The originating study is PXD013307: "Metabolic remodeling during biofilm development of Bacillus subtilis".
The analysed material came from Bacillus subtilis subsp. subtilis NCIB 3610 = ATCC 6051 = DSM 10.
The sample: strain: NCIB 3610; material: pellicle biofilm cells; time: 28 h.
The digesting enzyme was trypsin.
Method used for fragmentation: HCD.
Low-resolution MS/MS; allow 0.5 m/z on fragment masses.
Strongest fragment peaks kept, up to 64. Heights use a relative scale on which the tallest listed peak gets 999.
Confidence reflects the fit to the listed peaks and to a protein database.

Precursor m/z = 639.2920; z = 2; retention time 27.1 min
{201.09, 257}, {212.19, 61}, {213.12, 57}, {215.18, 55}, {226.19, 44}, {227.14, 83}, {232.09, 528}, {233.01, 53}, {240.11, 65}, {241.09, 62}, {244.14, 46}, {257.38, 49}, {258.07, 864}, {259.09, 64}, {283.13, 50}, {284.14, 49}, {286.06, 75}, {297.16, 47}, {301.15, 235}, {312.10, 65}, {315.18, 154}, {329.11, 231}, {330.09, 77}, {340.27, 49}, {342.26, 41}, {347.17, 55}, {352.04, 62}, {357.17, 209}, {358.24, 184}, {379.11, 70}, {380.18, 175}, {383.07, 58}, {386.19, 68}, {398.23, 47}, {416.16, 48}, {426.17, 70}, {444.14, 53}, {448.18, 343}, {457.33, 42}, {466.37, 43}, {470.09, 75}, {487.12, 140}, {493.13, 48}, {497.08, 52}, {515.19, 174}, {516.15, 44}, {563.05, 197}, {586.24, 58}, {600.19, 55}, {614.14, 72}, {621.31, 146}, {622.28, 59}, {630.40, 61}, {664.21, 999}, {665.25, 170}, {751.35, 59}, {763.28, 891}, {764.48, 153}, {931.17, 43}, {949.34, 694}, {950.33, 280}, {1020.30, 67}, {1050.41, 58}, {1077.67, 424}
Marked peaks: {"232.09": "y2 +GR", "347.17": "y3 +D", "448.18": "y4 +T", "563.05": "y5 +D", "664.21": "y6 +T", "763.28": "y7 +V", "949.34": "y8 +W", "1077.67": "y10 +GA", "201.09": "b2 +AE", "258.07": "b3 +G", "329.11": "b4 +A", "515.19": "b5 +W", "614.14": "b6 +V", "215.18": "y2-NH3", "240.11": "b3-H2O", "497.08": "b5-H2O", "301.15": "a4", "487.12": "a5", "586.24": "a6", "630.40": "p-H2O++", "516.15": "b5 13C", "665.25": "y6 13C", "764.48": "y7 13C", "950.33": "y8 13C"}
First choice: AEGAWVTDTDGR (99%)
PTMs: none
Molecular formula: C53H80N16O21
Calculated monoisotopic mass: 1276.5684 Da
Intensity explained: 71%
Backbone bonds with an ion: 9 of 11
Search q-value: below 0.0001
Taxon: Bacillus subtilis
Observed mass: 1276.569 Da